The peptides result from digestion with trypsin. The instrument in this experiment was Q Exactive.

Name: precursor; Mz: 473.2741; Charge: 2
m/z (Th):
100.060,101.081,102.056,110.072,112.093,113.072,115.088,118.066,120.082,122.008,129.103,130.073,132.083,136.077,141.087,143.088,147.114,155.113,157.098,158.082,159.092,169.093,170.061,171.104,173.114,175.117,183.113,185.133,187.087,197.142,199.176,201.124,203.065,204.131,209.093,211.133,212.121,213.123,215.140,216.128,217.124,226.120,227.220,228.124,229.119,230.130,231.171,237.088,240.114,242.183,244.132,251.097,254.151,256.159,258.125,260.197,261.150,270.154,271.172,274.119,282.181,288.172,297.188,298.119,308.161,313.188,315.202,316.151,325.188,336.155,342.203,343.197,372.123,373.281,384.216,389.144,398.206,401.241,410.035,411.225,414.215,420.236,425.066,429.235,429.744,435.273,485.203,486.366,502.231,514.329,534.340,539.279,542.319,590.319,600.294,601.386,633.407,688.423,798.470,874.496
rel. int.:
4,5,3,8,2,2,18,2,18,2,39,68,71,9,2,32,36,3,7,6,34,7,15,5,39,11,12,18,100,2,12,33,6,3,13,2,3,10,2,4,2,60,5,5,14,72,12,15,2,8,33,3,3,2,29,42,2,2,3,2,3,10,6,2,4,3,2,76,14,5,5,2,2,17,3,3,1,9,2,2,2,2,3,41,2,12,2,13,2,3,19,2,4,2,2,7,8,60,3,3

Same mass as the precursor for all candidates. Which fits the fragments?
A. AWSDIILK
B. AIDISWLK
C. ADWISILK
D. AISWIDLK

Answer: A
The counts of b and y ions that match are 8 for A, 3 for B, 4 for C and 3 for D.

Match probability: 99%
Fragment matches:
y1 +K 147.114
y2 +L 260.197
y3 +I 373.281
y4 +I 486.366
y5 +D 601.386
y6 +S 688.423
y7 +W 874.496
b2 +AW 258.125
y1-H2O 129.103
y7-NH3++ 429.235
b2-H2O 240.114
a2 230.130
int. SDI 316.151
int. DII 342.203
int. WSD 389.144
int. WSDI 502.231
W immonium 159.092